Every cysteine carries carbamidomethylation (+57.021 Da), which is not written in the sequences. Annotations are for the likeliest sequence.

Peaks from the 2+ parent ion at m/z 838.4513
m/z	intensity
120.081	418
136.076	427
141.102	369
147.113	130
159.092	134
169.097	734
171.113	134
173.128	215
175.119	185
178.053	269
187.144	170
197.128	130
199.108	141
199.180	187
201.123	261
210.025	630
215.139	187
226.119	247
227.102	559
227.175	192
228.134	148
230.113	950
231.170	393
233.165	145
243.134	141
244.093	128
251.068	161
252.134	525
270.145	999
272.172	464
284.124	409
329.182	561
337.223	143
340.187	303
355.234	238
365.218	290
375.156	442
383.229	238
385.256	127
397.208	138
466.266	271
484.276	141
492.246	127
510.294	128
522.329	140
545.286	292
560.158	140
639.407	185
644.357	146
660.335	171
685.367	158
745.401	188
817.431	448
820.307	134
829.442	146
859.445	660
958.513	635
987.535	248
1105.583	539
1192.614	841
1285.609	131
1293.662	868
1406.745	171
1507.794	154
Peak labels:
y1 +R	175.119
y2 +P	272.172
y3 +L	385.256
y4 +C	545.286
y5 +V	644.357
y6 +T	745.401
y7 +N	859.445
y8 +V	958.513
y9 +F	1105.583
y10 +S	1192.614
y11 +T	1293.662
y12 +L	1406.745
y13 +T	1507.794
b2 +PA	169.097
b3 +T	270.145
b4 +L	383.229
b5 +T	484.276
b3-18	252.134
b4-18	365.218
b5-18	466.266
a2	141.102
a4	355.234
precursor-18^2+	829.442
internal-TV-28	173.128
internal-TL-28	187.144
internal-TL-18	197.128
internal-TV	201.123
internal-TL	215.139
imm F	120.081
Putative peptide: PATLTSFVNTVCLPR
How sure: very likely
Calculated mass: 1674.8763 Da; Mass error: +7.0 ppm; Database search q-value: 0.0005; Protein match: Peptidase S1 domain-containing protein (PLOB_00016571, A0ABN8MUU0); Residues: 163-177; Taxon: Porites lobata

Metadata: Organism(s): Porites lobata. Sample conditions: material: coral fragment; extract: host S9 post-mitochondrial protein fraction, tryptic digest. The proteins were cleaved with trypsin. Spectra were recorded on Q Exactive using HCD fragmentation.